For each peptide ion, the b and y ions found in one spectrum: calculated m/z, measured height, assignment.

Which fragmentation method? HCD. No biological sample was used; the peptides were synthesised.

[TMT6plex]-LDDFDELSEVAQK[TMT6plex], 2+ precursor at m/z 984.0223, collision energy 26
    343.2543 : 25 (b1)
    376.2757 : 43 (y1)
    458.2812 : 55 (b2)
    504.3343 : 36 (y2)
    573.3082 : 100 (b3)
    575.3714 : 50 (y3)
    674.4398 : 27 (y4)
    720.3766 : 14 (b4)
    803.4824 : 13 (y5)
    835.4035 : 77 (b5)
    890.5145 : 36 (y6)
    964.4461 : 30 (b6)
    1003.5985 : 23 (y7)
    1077.5302 : 26 (b7)
    1132.6411 : 63 (y8)
    1164.5623 : 8 (b8)
    1247.6681 : 14 (y9)
    1293.6047 : 25 (b9)
    1392.6732 : 27 (b10)
    1394.7365 : 57 (y10)
    1463.7103 : 19 (b11)
    1509.7634 : 29 (y11)
    1591.7689 : 14 (b12)
    1624.7904 : 15 (y12)

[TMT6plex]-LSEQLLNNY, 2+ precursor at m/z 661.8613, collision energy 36
    182.0812 : 4 (y1)
    296.1241 : 4 (y2)
    343.2543 : 9 (b1)
    410.1670 : 1 (y3)
    430.2863 : 7 (b2)
    559.3289 : 28 (b3)
    687.3875 : 100 (b4)
    800.4716 : 67 (b5)
    913.5556 : 16 (b6)
    1027.5985 : 7 (b7)

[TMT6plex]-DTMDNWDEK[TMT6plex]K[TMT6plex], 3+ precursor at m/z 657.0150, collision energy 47
    345.1971 : 100 (b1)
    367.2704 : 9 (y2++)
    376.2757 : 63 (y1)
    431.7917 : 19 (y3++)
    446.2448 : 44 (b2)
    489.3052 : 3 (y4++)
    577.2853 : 13 (b3)
    582.3448 : 2 (y5++)
    639.3663 : 3 (y6++)
    692.3123 : 61 (b4)
    733.5336 : 3 (y2)
    806.3552 : 18 (b5)
    862.5762 : 3 (y3)
    977.6031 : 3 (y4)
    992.4345 : 3 (b6)
    1107.4614 : 10 (b7)
    1236.5040 : 2 (b8)